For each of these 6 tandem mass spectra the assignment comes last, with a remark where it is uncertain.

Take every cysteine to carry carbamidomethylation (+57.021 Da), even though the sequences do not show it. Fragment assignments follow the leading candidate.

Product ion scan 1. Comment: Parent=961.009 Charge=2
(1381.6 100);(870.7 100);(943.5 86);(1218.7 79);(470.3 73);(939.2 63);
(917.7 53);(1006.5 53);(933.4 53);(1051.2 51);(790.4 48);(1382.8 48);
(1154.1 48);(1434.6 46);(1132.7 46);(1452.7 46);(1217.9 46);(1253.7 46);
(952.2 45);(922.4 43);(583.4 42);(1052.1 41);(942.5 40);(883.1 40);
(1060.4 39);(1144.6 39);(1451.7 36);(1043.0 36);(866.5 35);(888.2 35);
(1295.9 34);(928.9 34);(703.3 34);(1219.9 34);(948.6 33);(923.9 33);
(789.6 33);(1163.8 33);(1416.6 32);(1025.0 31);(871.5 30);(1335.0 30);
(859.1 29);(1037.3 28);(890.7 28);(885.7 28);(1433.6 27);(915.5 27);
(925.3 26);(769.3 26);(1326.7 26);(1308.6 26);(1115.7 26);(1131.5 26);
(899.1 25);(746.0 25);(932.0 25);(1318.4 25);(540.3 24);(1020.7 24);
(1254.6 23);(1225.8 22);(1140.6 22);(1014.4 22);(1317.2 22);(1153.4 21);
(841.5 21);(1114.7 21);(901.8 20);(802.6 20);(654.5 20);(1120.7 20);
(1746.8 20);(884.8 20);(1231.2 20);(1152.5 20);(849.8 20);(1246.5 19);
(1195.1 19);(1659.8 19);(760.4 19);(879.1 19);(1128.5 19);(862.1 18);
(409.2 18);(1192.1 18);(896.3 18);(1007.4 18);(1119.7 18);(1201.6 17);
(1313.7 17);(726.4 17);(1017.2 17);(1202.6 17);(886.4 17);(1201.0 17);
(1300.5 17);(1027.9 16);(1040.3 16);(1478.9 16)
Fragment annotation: 470.3 is y(4), 583.4 is y(5), 654.5 is y(6), 769.3 is y(7), 870.7 is y(8), 1131.5 is y(10), 1218.7 is y(11), 1381.6 is y(12), 540.3 is b(5), 703.3 is b(6), 790.4 is b(7), 1152.5 is b(10), 1451.7 is b(13), 1746.8 is b(16), 1201.6 is y(11)-NH3, 409.2 is b(4)-H2O, 886.4 is b(8)-H2O, 1433.6 is b(13)-H2O, 952.2 is parent-H2O++, 871.5 is y(8) M+1, 1219.9 is y(11) M+1, 1382.8 is y(12) M+1
Putative IDs:
  PLDTIYSNFTDALPVVR | 99%
Theoretical neutral mass: 1919.9993 Da | Bonds covered: 9 of 16 | From protein: NAD-dependent epimerase/dehydratase domain-containing protein (KP509_20G021800, A0A8T2SFF7) | Residues: 108-124 | Organism: Ceratopteris richardii | Precursor neutral mass: 1920.003 Da

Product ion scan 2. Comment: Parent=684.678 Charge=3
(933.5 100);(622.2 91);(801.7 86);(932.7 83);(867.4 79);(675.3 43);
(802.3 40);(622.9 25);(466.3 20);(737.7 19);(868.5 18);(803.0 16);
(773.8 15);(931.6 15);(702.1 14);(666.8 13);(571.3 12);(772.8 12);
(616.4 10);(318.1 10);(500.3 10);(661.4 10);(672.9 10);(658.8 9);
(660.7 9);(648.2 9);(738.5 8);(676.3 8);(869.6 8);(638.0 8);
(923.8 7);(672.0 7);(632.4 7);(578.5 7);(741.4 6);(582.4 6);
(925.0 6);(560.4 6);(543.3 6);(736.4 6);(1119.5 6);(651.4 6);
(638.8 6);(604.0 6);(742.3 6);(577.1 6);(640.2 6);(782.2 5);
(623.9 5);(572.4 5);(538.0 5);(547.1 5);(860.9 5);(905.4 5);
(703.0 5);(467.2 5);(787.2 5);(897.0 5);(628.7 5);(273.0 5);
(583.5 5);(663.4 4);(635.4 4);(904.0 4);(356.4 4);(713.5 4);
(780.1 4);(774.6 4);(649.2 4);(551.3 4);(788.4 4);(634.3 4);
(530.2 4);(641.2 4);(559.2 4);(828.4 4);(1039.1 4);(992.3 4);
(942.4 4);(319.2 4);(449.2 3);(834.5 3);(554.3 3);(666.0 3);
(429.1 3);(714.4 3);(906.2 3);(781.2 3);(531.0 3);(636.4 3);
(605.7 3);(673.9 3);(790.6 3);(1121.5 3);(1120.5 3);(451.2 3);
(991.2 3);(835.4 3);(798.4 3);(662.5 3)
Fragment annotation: 634.3 is y(6), 834.5 is y(8), 931.6 is y(9), 466.3 is y(9)++, 702.1 is y(13)++, 737.7 is y(14)++, 772.8 is y(15)++, 801.7 is y(16)++, 867.4 is y(17)++, 932.7 is y(18)++, 622.2 is y(18)+++, 318.1 is b(3), 449.2 is b(4), 648.2 is b(7), 1119.5 is b(11), 649.2 is b(7) M+1, 1120.5 is b(11) M+1
Putative IDs:
  SVMMGAAQNTKPVTMELGGK as its M+2 isotope | 99%
Theoretical neutral mass: 2049.0057 Da | Bonds covered: 9 of 19 | From protein: Aldehyde dehydrogenase domain-containing protein (KP509_30G019200, A0A8T2R251) | Residues: 248-267 | Organism: Ceratopteris richardii | Precursor neutral mass: 2051.012 Da (M+2 peak)

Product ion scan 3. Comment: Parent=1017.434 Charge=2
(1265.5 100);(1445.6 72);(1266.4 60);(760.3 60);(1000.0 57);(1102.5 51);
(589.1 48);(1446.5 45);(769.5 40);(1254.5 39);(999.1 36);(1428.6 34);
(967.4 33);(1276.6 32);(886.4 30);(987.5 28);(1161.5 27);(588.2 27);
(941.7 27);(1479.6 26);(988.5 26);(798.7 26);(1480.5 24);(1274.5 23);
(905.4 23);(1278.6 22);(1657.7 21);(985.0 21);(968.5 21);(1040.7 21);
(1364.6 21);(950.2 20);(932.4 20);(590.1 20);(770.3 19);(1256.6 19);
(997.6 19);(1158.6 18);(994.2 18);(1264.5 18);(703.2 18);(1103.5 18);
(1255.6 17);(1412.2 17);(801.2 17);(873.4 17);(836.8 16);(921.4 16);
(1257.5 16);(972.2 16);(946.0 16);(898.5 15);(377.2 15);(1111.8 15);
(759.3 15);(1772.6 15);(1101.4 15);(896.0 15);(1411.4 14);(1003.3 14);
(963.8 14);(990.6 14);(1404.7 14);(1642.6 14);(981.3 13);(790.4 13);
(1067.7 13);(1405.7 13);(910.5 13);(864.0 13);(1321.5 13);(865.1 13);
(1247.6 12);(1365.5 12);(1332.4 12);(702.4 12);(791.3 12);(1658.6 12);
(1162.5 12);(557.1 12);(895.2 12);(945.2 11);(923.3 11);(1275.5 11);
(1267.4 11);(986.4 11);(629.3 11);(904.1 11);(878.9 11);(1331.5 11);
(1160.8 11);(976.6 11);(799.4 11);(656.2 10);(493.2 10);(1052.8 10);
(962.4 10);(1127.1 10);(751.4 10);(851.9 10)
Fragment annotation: 377.2 is y(3), 589.1 is y(5), 703.2 is y(6), 760.3 is y(7), 873.4 is y(8), 1102.5 is y(10), 1265.5 is y(11), 1364.6 is y(12), 1479.6 is y(13), 1642.6 is y(14), 769.5 is b(6), 932.4 is b(7), 1161.5 is b(9), 1274.5 is b(10), 1445.6 is b(12), 1657.7 is b(14), 751.4 is b(6)-H2O, 1256.6 is b(10)-H2O, 1428.6 is b(12)-NH3, 590.1 is y(5) M+1, 770.3 is b(6) M+1, 1103.5 is y(10) M+1, 1162.5 is b(9) M+1, 1257.5 is b(10)-H2O M+1, 1266.4 is y(11) M+1, 1275.5 is b(10) M+1, 1365.5 is y(12) M+1, 1446.5 is b(12) M+1, 1480.5 is y(13) M+1, 1658.6 is b(14) M+1
Putative IDs:
  IYDYDVYNDLGNPDN[Deamidated]DK | 85%
  IYDYDVYNDLGN[Deamidated]PDNDK | 10%
Theoretical neutral mass: 2032.8538 Da | Bonds covered: 10 of 16 | From protein: Lipoxygenase (KP509_38G012900, A0A8T2Q1X5) | Residues: 249-265 | Organism: Ceratopteris richardii | Precursor neutral mass: 2032.853 Da

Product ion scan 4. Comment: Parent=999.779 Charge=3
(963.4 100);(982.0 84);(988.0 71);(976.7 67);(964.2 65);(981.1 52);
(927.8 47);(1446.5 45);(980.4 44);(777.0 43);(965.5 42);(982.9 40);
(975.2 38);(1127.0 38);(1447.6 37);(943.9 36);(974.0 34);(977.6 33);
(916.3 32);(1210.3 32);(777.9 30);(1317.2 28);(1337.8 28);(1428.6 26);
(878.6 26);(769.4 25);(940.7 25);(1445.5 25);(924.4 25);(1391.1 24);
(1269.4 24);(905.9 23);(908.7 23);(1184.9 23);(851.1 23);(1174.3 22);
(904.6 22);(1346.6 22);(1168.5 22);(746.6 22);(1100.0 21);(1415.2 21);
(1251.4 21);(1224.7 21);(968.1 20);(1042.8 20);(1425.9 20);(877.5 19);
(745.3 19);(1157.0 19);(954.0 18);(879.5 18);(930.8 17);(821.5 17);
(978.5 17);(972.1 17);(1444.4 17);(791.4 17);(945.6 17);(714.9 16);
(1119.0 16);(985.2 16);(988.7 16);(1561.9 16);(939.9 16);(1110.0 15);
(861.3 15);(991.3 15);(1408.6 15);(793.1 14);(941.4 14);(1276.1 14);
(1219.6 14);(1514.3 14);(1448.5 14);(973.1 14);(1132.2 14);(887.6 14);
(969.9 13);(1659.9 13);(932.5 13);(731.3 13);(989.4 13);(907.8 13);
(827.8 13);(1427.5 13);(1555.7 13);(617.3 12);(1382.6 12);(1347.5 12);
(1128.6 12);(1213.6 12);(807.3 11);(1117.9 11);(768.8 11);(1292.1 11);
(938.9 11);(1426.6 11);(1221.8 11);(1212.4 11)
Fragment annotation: 877.5 is y(8), 1337.8 is y(13), 777.0 is y(15)++, 927.8 is y(18)++, 985.2 is y(19)++, 1127.0 is y(22)++, 1391.1 is y(27)++, 745.3 is b(7), 887.6 is b(17)++, 916.3 is b(18)++, 1425.9 is b(28)++ or y(28)-H2O++
Putative IDs:
  QSLSTNNPADDSDVSQNGSTTSDLTNEAK as its M+1 isotope | 80%
  QSLSTNNPADDSDVSQN[Deamidated]GSTTSDLTNEAK | 5%
From protein: Protein phosphatase (KP509_13G062800, A0A8T2TIF5) | Residues: 140-168 | Organism: Ceratopteris richardii | Precursor neutral mass: 2996.315 Da (M+1 peak)

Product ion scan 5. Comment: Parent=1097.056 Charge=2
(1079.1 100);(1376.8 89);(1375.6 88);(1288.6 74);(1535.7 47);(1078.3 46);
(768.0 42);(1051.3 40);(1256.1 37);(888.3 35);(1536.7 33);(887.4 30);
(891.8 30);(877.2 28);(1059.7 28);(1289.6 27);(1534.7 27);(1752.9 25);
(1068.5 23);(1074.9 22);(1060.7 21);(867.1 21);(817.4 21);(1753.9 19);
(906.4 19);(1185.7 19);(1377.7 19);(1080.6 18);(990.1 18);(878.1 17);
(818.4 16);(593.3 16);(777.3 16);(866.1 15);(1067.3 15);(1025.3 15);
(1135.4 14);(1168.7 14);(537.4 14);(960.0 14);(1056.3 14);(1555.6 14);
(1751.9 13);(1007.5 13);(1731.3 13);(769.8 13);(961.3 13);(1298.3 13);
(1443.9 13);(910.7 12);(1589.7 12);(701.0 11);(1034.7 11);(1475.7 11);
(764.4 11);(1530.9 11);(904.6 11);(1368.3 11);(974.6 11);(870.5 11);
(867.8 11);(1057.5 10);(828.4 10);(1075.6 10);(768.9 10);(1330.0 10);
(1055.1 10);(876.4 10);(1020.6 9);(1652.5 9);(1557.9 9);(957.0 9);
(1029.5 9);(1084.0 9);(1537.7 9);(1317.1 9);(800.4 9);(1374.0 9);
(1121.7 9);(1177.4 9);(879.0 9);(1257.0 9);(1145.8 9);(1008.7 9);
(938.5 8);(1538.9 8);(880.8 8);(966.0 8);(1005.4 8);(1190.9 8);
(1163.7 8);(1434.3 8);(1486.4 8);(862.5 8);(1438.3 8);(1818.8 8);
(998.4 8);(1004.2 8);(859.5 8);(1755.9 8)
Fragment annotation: 593.3 is y(5), 764.4 is y(7), 1007.5 is y(9), 1288.6 is y(12), 1375.6 is y(13), 966.0 is y(18)++, 817.4 is b(7), 904.6 is b(8), 1185.7 is b(11), 862.5 is y(8)-NH3, 800.4 is b(7)-NH3, 887.4 is b(8)-NH3, 876.4 is a(8), 1289.6 is y(12) M+1, 1376.8 is y(13) M+1
Putative IDs:
  NFTLQNVSPAIQDGNAFVEK as its M+1 isotope | 85%
Theoretical neutral mass: 2191.0909 Da | Bonds covered: 6 of 19 | From protein: phosphomevalonate kinase (KP509_38G011400, A0A8T2Q2G7) | Residues: 80-99 | Organism: Ceratopteris richardii | Precursor neutral mass: 2192.097 Da (M+1 peak)

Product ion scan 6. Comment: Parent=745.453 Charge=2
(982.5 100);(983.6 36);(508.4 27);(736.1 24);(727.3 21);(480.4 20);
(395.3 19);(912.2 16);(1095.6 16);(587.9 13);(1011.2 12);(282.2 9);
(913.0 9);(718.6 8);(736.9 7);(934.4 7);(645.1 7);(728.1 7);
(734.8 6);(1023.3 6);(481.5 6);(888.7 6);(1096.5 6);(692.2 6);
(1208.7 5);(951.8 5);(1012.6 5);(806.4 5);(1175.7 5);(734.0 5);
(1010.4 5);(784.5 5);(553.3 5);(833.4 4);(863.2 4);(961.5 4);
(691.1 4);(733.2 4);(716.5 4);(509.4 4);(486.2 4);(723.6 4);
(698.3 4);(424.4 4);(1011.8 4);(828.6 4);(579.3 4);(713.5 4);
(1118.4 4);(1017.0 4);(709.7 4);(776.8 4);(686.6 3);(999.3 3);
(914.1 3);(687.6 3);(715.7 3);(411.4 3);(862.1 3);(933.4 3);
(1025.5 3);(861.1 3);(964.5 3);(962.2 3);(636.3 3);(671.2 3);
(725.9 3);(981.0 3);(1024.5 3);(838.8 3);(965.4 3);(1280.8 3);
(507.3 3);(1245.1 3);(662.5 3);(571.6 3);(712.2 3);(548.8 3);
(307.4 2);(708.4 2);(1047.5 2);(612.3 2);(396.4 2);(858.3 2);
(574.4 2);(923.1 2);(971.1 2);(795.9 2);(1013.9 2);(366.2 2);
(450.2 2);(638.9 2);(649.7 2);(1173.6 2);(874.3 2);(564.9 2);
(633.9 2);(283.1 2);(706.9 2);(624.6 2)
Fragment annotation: 784.5 is y(8), 982.5 is y(10), 1095.6 is y(11), 1208.7 is y(12), 282.2 is b(3), 395.3 is b(4), 508.4 is b(5), 1173.6 is b(12), 964.5 is y(10)-H2O, 480.4 is a(5), 736.1 is parent-H2O++, 396.4 is b(4) M+1, 509.4 is b(5) M+1, 983.6 is y(10) M+1, 1096.5 is y(11) M+1
Putative IDs:
  PLALLPTPEGALLGK | 70%
Precursor neutral mass: 1488.891 Da

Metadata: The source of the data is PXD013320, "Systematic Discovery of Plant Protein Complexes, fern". The sample originates from Ceratopteris richardii. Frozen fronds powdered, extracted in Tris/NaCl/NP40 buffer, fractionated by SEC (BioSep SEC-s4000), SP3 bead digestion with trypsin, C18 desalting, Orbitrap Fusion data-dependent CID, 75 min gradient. The protein sample was treated with trypsin for digestion. Spectrometer: Orbitrap Fusion. Fragments were measured at unit resolution, so match them within 0.5 m/z.